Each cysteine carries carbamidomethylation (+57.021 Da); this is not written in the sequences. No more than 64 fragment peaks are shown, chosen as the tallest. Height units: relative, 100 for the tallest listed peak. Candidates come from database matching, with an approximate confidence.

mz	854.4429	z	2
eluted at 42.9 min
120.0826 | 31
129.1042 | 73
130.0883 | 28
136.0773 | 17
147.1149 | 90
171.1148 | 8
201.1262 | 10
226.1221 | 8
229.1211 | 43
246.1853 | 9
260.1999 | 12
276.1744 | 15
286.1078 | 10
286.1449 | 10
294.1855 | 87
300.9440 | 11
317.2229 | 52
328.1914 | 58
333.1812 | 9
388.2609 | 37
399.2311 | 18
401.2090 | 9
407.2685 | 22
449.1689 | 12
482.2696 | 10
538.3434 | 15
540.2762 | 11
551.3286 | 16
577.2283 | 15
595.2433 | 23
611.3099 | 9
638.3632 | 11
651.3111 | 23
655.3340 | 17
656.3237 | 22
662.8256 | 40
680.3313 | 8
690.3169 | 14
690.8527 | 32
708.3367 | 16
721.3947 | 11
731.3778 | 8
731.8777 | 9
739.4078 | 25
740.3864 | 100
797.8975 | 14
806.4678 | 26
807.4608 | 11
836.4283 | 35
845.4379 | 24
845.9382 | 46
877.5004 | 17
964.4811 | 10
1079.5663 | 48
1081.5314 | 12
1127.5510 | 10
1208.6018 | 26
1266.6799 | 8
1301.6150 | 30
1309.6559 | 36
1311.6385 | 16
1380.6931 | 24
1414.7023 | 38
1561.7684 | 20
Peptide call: LDVATEGTDRNELFK (secure)
Modifications: none
Chemical formula: C73H118N20O27
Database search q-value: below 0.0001
Source protein: Aspartyl/glutamyl-tRNA(Asn/Gln) amidotransferase subunit C (gatC, A0A2R7ZYR5)
Position in protein: 64-78
Identified fragments:
- immonium F, 120.08
- y1-H2O, 129.10
- y1-NH3, 130.09
- y1, 147.11
- internal VA, 171.11
- a2, 201.13
- b2, 229.12
- y2-H2O, 276.17
- internal DVA, 286.14
- y2, 294.19
- b3, 328.19
- b4, 399.23
- internal VATE, 401.21
- y3, 407.27
- b5-H2O, 482.27
- b6-H2O, 611.31
- b12^2+, 651.31
- y11^2+, 655.33
- y12^2+, 690.85
- y13-H2O^2+, 731.38
- y13-NH3^2+, 731.88
- y13^2+, 740.39
- y14^2+, 797.90
- y6, 806.47
- p-H2O^2+, 845.44
- p-NH3^2+, 845.94
- y9, 1079.57
- y10, 1208.60
- b12, 1301.62
- y11, 1309.66
- y12, 1380.69
- b13, 1414.70
- b14, 1561.77

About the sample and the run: Sample details: material: bacterial cells; medium: meat simulation medium; time: exponential growth phase. Digested with trypsin. MS2 spectra: HCD, acquired on Q Exactive HF-X.